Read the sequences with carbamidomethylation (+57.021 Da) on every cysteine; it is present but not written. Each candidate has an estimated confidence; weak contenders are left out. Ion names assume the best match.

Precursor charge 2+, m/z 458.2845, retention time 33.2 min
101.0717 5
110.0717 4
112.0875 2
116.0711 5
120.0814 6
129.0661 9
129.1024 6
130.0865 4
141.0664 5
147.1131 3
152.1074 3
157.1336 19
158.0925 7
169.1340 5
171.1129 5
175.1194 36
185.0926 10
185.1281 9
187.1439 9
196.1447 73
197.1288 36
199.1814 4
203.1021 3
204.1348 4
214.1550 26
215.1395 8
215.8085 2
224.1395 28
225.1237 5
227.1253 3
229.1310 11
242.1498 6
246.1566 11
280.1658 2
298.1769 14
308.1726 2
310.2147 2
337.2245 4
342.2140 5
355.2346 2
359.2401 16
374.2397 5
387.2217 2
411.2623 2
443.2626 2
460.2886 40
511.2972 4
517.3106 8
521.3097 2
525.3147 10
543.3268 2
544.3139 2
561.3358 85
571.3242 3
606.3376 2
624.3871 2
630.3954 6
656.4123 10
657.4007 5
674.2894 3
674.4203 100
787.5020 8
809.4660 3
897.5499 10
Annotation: 101.07 a1, 112.09 imm(R-NH3), 157.13 int(IA-CO), 158.09 y1-NH3, 175.12 y1, 185.09 int(TT-H2O), 185.13 int(IA), 187.14 int(LT-CO), 197.13 int(LT-H2O), 203.10 int(TT), 214.16 a2, 215.14 int(LT), 224.14 b2-H2O, 225.12 b2-NH3, 229.13 y2-NH3, 242.15 b2, 246.16 y2, 337.22 b3-H2O, 342.21 y3-NH3, 355.23 b3, 359.24 y3, 387.22 int(TTIA), 443.26 y4-NH3, 460.29 y4, 543.33 y5-H2O, 544.31 y5-NH3, 561.34 y5, 656.41 y6-H2O, 674.42 y6, 787.50 y7
Rank 1: QLLTTIAR
Confidence: 99%
Molecular formula: C40H74N12O12
Theoretical neutral mass: 914.5549 Da
Mass error: -0.5 ppm
Intensity explained: 69%
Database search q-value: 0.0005
Measured neutral mass: 914.554 Da

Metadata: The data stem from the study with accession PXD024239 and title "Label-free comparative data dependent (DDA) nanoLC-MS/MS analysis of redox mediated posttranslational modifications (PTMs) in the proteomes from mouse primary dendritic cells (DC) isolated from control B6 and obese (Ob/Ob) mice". Sample: Mus musculus. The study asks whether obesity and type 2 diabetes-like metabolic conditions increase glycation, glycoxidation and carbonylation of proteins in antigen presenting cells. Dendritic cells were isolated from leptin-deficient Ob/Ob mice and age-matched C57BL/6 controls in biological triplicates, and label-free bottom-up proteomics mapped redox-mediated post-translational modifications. The protease used was trypsin. Which instrument? Q Exactive HF.